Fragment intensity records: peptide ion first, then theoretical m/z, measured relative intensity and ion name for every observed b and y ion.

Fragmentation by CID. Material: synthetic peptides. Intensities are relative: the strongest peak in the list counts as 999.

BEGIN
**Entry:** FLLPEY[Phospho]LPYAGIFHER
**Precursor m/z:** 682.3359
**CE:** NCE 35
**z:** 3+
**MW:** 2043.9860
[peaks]
261.160=210 "b2"
374.244=120 "b3"
415.219=10 "y7^2"
441.220=10 "y3"
588.289=20 "y4"
601.819=10 "y10^2"
723.334=20 "y11^2"
758.394=10 "y6"
787.856=30 "y12^2"
836.382=999 "y13^2"
892.924=450 "y14^2"
1089.548=10 "y9"
END

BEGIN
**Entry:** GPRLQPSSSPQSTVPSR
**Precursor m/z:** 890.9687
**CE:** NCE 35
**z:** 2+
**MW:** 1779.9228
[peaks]
311.183=80 "b3"
359.204=150 "y3"
424.267=60 "b4"
458.272=70 "y4"
479.751=10 "y9^2"
552.325=160 "b5"
559.320=50 "y5"
568.296=10 "b11^2"
611.812=10 "b12^2"
615.310=10 "y12^2"
646.352=110 "y6"
649.378=10 "b6"
662.336=20 "b13^2"
679.339=20 "y13^2"
711.870=20 "b14^2"
735.881=10 "y14^2"
736.410=30 "b7"
774.410=10 "y7"
803.913=20 "b16^2"
813.932=220 "y15^2"
823.442=50 "b8"
862.458=40 "y16^2"
871.463=220 "y8"
910.474=80 "b9"
958.495=100 "y9"
1045.527=80 "y10"
1132.559=60 "y11"
1135.585=60 "b11"
1222.617=30 "b12"
1229.612=999 "y12"
1323.665=60 "b13"
1357.671=130 "y13"
1422.734=370 "b14"
1470.755=230 "y14"
1606.818=50 "b16"
END

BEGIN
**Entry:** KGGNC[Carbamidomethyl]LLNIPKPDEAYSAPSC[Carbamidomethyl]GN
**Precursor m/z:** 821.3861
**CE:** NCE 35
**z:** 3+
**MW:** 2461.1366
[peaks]
350.113=10 "y3"
517.219=50 "b5"
534.198=310 "y5"
598.334=10 "b11^2"
605.235=60 "y6"
692.267=50 "y7"
704.374=10 "b13^2"
743.387=20 "b7"
746.822=30 "y14^2"
768.896=20 "b14^2"
803.364=70 "y15^2"
804.414=110 "b15^2"
855.330=20 "y8"
857.430=30 "b8"
885.946=150 "b16^2"
926.367=10 "y9"
929.462=140 "b17^2"
964.980=999 "b18^2"
970.514=70 "b9"
973.470=10 "y18^2"
1013.507=10 "b19^2"
1057.023=30 "b20^2"
1110.507=10 "y20^2"
1137.038=60 "b21^2"
1165.549=30 "b22^2"
1167.528=20 "y22^2"
1267.490=10 "y12"
END

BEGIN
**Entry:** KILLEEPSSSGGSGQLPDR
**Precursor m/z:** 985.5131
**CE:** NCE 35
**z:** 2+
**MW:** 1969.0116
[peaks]
355.270=10 "b3"
387.199=60 "y3"
468.354=30 "b4"
500.283=40 "y4"
597.397=60 "b5"
622.797=30 "y13^2"
685.363=30 "y6"
726.440=200 "b6"
772.395=20 "y7"
823.492=10 "b7"
829.416=30 "y8"
864.924=30 "y17^2"
886.438=80 "y9"
910.524=20 "b8"
921.466=30 "y18^2"
973.470=50 "y10"
997.556=10 "b9"
1060.502=60 "y11"
1084.589=30 "b10"
1141.610=10 "b11"
1147.534=50 "y12"
1244.587=999 "y13"
1285.663=20 "b13"
1342.685=20 "b14"
1373.629=250 "y14"
1470.743=30 "b15"
1502.672=180 "y15"
1583.828=90 "b16"
1615.756=110 "y16"
1728.840=50 "y17"
1795.907=50 "b18"
END